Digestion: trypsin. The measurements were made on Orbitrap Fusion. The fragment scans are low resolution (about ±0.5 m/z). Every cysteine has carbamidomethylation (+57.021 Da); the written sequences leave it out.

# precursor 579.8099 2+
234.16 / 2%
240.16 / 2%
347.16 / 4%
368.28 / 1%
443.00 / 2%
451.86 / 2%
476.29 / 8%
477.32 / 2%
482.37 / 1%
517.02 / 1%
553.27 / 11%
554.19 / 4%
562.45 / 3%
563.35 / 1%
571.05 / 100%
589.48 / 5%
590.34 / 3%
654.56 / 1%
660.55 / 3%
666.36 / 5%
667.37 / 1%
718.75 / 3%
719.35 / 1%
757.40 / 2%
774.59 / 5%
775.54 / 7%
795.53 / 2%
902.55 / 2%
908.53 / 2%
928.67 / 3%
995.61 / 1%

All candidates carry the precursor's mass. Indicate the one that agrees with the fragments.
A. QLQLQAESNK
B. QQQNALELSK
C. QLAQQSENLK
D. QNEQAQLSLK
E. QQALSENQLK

B, which is QQQNALELSK. How many b and y ions does each candidate match? 1 for A, 8 for B, 2 for C, 2 for D and 3 for E.

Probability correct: 99%
Matched peaks: 234.16 is y2 | 240.16 is b2-17 | 347.16 is y3 | 451.86 is y8(2+) | 476.29 is y4 | 477.32 is y4 iso1 | 553.27 is b5-17 | 554.19 is b5-17 iso1 | 571.05 is prec-18(2+) | 589.48 is y5 | 660.55 is y6 | 666.36 is b6-17 | 667.37 is b6-17 iso1 | 774.59 is y7 | 795.53 is b7-17 | 902.55 is y8 | 908.53 is b8-17